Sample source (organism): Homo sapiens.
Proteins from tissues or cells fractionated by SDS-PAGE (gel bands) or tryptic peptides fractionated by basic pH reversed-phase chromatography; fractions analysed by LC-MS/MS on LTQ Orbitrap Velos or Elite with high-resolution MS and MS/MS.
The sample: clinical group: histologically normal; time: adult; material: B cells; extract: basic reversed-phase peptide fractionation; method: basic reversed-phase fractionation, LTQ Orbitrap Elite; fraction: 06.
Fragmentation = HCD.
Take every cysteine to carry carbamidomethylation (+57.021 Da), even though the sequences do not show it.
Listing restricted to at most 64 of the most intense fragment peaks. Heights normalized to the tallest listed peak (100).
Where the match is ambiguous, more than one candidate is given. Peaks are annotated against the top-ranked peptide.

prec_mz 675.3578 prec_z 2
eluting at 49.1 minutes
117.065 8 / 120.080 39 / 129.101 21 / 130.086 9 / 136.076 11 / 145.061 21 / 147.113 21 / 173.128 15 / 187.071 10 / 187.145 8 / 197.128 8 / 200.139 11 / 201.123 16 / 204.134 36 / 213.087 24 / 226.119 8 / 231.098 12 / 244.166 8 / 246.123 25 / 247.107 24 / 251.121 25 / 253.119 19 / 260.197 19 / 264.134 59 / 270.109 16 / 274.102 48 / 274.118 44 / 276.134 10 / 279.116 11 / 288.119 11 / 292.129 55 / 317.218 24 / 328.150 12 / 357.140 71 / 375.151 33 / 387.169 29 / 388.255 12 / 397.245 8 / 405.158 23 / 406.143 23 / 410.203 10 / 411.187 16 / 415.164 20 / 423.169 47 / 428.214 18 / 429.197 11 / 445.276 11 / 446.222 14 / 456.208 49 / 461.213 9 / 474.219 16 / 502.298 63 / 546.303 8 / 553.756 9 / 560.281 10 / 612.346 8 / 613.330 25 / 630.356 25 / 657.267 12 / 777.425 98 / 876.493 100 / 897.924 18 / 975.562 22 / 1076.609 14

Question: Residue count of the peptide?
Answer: The peptide has 14 residues.

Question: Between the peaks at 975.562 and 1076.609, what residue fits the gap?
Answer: The observed gap, 101.047, agrees with the residue mass of threonine (T), 101.048.

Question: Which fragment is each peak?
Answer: 147.113: y1, 204.134: y2, 317.218: y3, 388.255: y4, 445.276: y5, 502.298: y6, 630.356: y7, 777.425: y8, 876.493: y9, 975.562: y10, 1076.609: y11, 145.061: b2, 274.102: b3, 375.151: b4, 474.219: b5, 129.101: y1-H2O, 130.086: y1-NH3, 613.330: y7-NH3, 357.140: b4-H2O, 456.208: b5-H2O, 117.065: a2, 446.222: a5, 173.128: internal TV-CO, 187.071: internal GE, 201.123: internal TV, 213.087: internal ET-H2O, 231.098: internal ET, 270.109: internal GET-H2O, 276.134: internal FQ, 288.119: internal GET, 120.080: immonium F

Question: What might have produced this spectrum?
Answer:
  SGETVVFQGGALGK (prob. 99%)

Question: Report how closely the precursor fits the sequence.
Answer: Referenced to the computed m/z of 675.3566, the error is +1.8 ppm.